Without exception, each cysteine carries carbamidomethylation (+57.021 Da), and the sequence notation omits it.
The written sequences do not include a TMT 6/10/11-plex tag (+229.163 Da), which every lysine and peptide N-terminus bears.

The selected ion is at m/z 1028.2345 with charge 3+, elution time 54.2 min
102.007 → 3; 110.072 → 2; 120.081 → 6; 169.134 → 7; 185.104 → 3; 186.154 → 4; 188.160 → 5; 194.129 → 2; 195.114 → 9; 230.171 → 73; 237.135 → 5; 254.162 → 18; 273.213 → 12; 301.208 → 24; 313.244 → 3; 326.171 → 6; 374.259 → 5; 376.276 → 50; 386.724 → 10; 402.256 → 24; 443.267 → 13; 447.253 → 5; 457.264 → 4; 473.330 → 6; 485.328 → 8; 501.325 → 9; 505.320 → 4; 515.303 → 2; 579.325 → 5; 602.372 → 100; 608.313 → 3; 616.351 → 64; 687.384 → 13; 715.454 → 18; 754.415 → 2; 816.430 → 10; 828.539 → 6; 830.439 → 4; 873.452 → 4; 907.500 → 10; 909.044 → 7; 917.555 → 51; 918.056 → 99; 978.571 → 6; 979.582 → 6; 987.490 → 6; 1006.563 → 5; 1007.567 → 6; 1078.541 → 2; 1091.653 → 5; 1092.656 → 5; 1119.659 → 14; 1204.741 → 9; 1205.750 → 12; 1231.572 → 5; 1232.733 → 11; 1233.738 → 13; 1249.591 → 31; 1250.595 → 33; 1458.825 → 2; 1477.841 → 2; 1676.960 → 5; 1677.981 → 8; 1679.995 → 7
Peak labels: 376.276 (y1) | 505.320 (y2) | 602.372 (y3) | 715.454 (y4) | 828.539 (y5) | 917.555 (y14(2+)) | 301.208 (b1) | 402.256 (b2) | 501.325 (b3) | 616.351 (b4) | 687.384 (b5) | 816.430 (b6) | 873.452 (b7) | 987.490 (b8) | 1249.591 (b10) | 1078.541 (b18(2+)) | 909.044 (y14-NH3(2+)) | 1231.572 (b10-H2O) | 273.213 (a1) | 374.259 (a2) | 473.330 (a3) | 254.162 (internal PR) | 326.171 (internal PVE) | 579.325 (internal PRPVE) | 120.081 (imm. F) | 230.171 (whole tag) | 918.056 (y14(2+) M+1) | 1250.595 (b10 M+1)
Leading candidate: ATVDAEGNFDPRPVETLNVIIPEK
Confidence: 0.99
Other candidates: none in contention
Mods: only the fixed ones
Precursor mass error: +2.1 ppm
Backbone bonds with an ion: 15 of 23
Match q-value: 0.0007
Measured neutral mass: 3081.682 Da

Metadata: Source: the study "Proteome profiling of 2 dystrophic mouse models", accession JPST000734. Source organism: Mus musculus. Experimental condition: strain: C57BL/6 background; material: tibialis anterior muscle; health: mixed: healthy and Duchenne muscular dystrophy models; time: 80 weeks of age; multiplexed genotypes: wild type, mdx, mdx52 (3 mice each); fraction: IEF fraction 27. Peptides were produced with trypsin as the protease. Spectra from Q Exactive, fragmentation method HCD.